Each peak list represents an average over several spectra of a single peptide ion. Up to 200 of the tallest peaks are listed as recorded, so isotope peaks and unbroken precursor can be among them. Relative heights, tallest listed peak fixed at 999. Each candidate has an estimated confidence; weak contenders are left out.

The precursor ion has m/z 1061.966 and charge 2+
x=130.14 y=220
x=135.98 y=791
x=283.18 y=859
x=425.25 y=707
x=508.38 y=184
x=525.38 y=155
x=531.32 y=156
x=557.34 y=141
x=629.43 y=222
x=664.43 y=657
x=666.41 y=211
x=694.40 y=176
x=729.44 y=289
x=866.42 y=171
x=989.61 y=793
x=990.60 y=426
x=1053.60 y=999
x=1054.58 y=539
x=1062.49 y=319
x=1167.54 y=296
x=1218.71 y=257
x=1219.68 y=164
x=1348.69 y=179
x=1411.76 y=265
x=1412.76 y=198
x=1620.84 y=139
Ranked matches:
#1 FYQSWEDNPDIGFVMM[+15.9949]K (tentative, 45%)
#2 FYQSWEDNPDIGFVM[+15.9949]MK (tentative, 45%)
Explained peaks for the first candidate:
130.14 y(1)-NH3
135.98 imm. Y
283.18 a(2)
425.25 y(3)
508.38 b(4)-H2O
694.40 b(5)-H2O
1053.60 y(9)
1054.58 y(9) 13C
1167.54 b(9) or y(10)
1411.76 y(12)
1412.76 y(12) 13C

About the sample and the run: Taxon: Zea mays. Fragment ions were generated by HCD. Fragment masses are of low resolution, good to about 0.5 m/z.